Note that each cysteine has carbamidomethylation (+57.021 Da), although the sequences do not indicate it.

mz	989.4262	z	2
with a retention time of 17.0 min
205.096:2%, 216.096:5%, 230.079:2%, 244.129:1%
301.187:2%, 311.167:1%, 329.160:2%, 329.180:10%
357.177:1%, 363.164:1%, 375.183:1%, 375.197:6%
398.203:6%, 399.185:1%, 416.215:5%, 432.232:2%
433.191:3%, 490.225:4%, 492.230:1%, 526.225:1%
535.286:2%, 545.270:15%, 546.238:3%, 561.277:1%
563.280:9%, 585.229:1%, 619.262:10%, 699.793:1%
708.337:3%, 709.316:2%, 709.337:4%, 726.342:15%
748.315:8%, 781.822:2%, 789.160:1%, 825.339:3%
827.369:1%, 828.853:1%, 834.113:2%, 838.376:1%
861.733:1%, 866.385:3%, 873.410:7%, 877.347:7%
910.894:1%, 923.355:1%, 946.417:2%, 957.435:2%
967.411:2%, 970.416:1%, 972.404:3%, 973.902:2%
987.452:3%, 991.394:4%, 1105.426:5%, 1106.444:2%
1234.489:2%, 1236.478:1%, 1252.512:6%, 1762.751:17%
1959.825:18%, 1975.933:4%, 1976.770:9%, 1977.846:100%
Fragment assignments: 216.10 [b2] | 244.13 [y2-NH3] | 301.19 [a3] | 311.17 [b3-H2O] | 329.18 [b3] | 375.20 [y3] | 398.20 [b4-H2O] | 399.19 [b4-NH3] | 416.22 [b4] | 490.23 [y4] | 535.29 [a5] | 545.27 [b5-H2O] | 563.28 [b5] | 619.26 [y5] | 708.34 [b6-H2O] | 709.32 [b6-NH3] | 726.34 [b6] | 748.32 [y6] | 781.82 [y12²⁺] | 825.34 [y13²⁺] | 873.41 [b7] | 877.35 [y7] | 970.42 [b8-NH3] | 987.45 [b8] | 991.39 [y8] | 1105.43 [y9] | 1234.49 [y10-H2O] | 1252.51 [y10] | 1762.75 [y14] | 1977.85 [precursor]
Putative peptide: SQISFYFNNEEEDNNK (secure)
Mods: none; Molecular formula: C85H120N22O33; Calculated monoisotopic mass: 1976.8388 Da; Intensity explained: 75%; Backbone bonds with an ion: 12 of 15; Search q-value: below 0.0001; From protein: FACT complex subunit SPT16 (SPT16, P32558); Position in protein: 441-456; Observed mass: 1976.838 Da

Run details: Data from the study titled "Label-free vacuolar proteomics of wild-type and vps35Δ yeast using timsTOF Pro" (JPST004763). The sample was prepared from Saccharomyces cerevisiae. Sample details: strain: BY4741; material: isolated vacuoles; genotype: vps35 deletion; time: stationary phase. The digesting enzyme was trypsin. Recorded on timsTOF Pro.